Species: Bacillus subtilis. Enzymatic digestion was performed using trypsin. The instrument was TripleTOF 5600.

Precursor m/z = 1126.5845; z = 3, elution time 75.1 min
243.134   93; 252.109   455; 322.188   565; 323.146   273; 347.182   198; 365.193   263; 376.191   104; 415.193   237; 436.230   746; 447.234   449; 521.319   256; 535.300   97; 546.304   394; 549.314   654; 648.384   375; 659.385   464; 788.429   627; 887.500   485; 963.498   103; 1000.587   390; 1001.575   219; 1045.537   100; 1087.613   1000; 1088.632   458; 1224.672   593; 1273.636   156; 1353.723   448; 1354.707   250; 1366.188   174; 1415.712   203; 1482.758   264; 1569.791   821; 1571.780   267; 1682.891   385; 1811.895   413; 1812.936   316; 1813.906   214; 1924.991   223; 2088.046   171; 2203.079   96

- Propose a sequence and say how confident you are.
  IAHNIVSNNVLDYLELSEEHSLVEIVANSR - 99%

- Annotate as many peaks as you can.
  376.19 -> y3; 447.23 -> y4; 546.30 -> y5; 659.39 -> y6; 788.43 -> y7; 887.50 -> y8; 1000.59 -> y9; 1087.61 -> y10; 1224.67 -> y11; 1353.72 -> y12; 1482.76 -> y13; 1569.79 -> y14; 1682.89 -> y15; 1811.90 -> y16; 1924.99 -> y17; 2088.05 -> y18; 2203.08 -> y19; 322.19 -> b3; 436.23 -> b4; 549.31 -> b5; 648.38 -> b6; 963.50 -> b9; 535.30 -> y10-H2O²⁺; 1045.54 -> b10-NH3; 1273.64 -> b12-NH3; 521.32 -> a5; 243.13 -> internal LE; 252.11 -> internal HN; 323.15 -> internal AHN; 365.19 -> internal HNI; 415.19 -> internal VSNN

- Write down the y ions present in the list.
  y3, y4, y5, y6, y7, y8, y9, y10, y11, y12, y13, y14, y15, y16, y17, y18 and y19.